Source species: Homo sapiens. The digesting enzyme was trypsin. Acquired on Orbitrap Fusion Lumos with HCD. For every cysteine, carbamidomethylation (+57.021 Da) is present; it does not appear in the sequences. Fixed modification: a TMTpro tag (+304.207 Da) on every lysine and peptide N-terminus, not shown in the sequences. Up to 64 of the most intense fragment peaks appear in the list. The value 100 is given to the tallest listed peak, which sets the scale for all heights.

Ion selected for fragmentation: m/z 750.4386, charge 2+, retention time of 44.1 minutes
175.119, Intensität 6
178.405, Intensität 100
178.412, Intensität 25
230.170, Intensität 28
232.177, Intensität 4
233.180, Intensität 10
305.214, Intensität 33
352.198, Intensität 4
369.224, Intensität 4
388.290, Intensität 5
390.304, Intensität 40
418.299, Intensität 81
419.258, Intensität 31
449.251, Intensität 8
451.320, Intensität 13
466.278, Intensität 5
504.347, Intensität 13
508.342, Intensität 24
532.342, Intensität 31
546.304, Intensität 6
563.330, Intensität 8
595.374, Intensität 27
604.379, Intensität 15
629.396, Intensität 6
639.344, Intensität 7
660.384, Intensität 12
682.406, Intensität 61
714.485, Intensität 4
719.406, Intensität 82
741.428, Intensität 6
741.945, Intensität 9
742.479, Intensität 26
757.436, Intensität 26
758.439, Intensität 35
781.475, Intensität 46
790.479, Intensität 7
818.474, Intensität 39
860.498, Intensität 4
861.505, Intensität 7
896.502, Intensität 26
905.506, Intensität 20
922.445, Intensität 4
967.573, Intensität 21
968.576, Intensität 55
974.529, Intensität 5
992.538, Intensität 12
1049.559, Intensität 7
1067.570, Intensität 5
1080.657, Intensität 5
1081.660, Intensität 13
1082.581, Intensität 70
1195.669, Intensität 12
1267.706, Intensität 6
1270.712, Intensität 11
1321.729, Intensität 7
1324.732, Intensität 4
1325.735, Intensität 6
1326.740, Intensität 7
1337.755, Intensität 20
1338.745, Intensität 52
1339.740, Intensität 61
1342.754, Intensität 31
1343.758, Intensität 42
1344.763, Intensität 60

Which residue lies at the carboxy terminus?
K = lysine.

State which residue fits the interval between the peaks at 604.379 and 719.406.
That is a gap of 115.027, so it matches aspartate (D) (residue mass 115.027).

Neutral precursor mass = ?
1498.863 Da. Working: subtract the proton mass 1.00728 from the m/z, then multiply by 2.

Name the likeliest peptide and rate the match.
IWDVSSGK (prob. 99%)

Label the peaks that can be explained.
b3 at 719.41 | b1 at 418.30 | y7 at 1082.58 | y4 at 682.41 | y5 at 781.48 | a1 at 390.30 | b4 at 818.47 | intact tag at 305.21 | y3 at 595.37 | y6 at 896.50 | y2 at 508.34 | b5 at 905.51 | b2 at 604.38 | y1 at 451.32 | b6 at 992.54 | b7 at 1049.56 | a4 at 790.48 | parent-H2O++ at 741.43 | b6-H2O at 974.53

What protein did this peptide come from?
WD repeat-containing protein 5 (WDR5, P61964), residues 113 to 120.